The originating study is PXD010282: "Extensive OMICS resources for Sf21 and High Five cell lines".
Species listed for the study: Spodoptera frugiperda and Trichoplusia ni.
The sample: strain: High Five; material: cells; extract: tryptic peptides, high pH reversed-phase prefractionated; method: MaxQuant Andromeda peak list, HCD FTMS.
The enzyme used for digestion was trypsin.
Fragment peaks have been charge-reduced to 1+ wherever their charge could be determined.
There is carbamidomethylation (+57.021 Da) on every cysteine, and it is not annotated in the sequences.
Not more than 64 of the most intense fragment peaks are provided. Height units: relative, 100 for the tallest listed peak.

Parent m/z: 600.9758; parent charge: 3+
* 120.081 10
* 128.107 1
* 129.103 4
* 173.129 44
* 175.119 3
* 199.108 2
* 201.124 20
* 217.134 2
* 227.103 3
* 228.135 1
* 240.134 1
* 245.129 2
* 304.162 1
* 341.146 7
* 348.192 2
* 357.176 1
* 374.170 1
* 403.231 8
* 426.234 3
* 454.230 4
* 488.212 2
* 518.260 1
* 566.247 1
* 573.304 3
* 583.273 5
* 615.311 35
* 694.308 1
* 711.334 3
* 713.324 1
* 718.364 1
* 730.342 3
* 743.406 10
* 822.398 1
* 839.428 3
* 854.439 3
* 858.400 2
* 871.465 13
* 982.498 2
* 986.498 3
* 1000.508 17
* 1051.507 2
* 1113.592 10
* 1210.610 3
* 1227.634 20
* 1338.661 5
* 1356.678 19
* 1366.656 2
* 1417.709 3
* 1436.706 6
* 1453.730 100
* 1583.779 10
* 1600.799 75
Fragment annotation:
| m/z | ion |
|---|---|
| 120.08 | imm F |
| 173.13 | a2 |
| 175.12 | y1 |
| 199.11 | internal PE-CO |
| 201.12 | b2 |
| 217.13 | internal FP-CO |
| 227.10 | internal PE |
| 228.14 | internal NL |
| 245.13 | internal FP |
| 304.16 | y2 |
| 341.15 | internal PEN |
| 348.19 | b3 |
| 357.18 | internal ENL |
| 374.17 | internal FPE |
| 403.23 | y3 |
| 454.23 | internal PENL |
| 488.21 | internal FPEN |
| 518.26 | y4 |
| 583.27 | internal PENLE |
| 615.31 | y5 |
| 711.33 | internal PENLEQ |
| 718.36 | y12-H2O++ |
| 743.41 | y6 |
| 854.44 | y7-NH3 |
| 871.47 | y7 |
| 982.50 | y8-H2O |
| 1000.51 | y8 |
| 1113.59 | y9 |
| 1210.61 | y10-NH3 |
| 1227.63 | y10 |
| 1338.66 | y11-H2O |
| 1356.68 | y11 |
| 1436.71 | y12-NH3 |
| 1453.73 | y12 |
| 1583.78 | y13-NH3 |
| 1600.80 | y13 |
Ranking: {"TVFPENLEQKPDVER": "confident, 99%"}
Chemical formula: C79H125N21O27 | Organism: Trichoplusia ni | Observed mass: 1799.906 Da | Residues whose order the peaks leave open: T1-V2